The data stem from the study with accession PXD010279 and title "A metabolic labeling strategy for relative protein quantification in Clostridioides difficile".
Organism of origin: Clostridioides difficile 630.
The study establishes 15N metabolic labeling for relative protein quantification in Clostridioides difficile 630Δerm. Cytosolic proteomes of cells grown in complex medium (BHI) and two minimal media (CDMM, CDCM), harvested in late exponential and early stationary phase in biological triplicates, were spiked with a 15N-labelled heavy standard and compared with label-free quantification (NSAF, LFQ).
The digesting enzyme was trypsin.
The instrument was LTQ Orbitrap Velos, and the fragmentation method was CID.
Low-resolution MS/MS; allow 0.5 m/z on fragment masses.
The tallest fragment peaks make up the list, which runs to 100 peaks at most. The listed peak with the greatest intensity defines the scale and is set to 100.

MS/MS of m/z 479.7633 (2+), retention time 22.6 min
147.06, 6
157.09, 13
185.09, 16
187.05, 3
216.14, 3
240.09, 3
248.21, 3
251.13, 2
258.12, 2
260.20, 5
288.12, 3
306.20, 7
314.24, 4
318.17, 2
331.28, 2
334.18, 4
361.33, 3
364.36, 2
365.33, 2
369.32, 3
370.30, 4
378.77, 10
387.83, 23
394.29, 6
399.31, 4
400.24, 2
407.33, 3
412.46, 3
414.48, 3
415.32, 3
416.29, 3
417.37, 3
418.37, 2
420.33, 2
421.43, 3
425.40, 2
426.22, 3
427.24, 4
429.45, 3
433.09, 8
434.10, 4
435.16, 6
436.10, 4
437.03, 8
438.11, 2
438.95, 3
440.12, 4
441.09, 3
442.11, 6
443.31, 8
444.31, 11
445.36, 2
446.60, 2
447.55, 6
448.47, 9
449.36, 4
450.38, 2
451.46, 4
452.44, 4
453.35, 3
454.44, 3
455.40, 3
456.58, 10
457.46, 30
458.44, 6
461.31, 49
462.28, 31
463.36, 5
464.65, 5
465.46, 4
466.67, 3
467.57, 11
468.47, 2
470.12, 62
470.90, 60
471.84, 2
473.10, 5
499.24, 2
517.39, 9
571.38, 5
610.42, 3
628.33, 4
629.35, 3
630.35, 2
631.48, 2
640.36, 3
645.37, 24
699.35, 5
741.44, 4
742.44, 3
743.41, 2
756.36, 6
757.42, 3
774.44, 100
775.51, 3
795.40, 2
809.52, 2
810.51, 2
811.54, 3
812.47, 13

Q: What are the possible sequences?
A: AIEQEQLK [99%]

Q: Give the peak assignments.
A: {"147.06": "y1", "157.09": "a2", "185.09": "b2", "260.20": "y2", "378.77": "y6-H2O 2+", "387.83": "y6 2+", "444.31": "y7 2+", "517.39": "y4", "571.38": "b5", "645.37": "y5", "699.35": "b6", "774.44": "y6", "775.51": "y6 isotope", "795.40": "b7-NH3", "812.47": "b7"}

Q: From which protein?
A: Large ribosomal subunit protein bL19 (rplS, Q18BC1), residues 7 to 14.

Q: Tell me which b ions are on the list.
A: b2, b5, b6 and b7.

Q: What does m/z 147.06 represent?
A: Ion y1 is the peak at m/z 147.06: the last residue (K), charge 1+.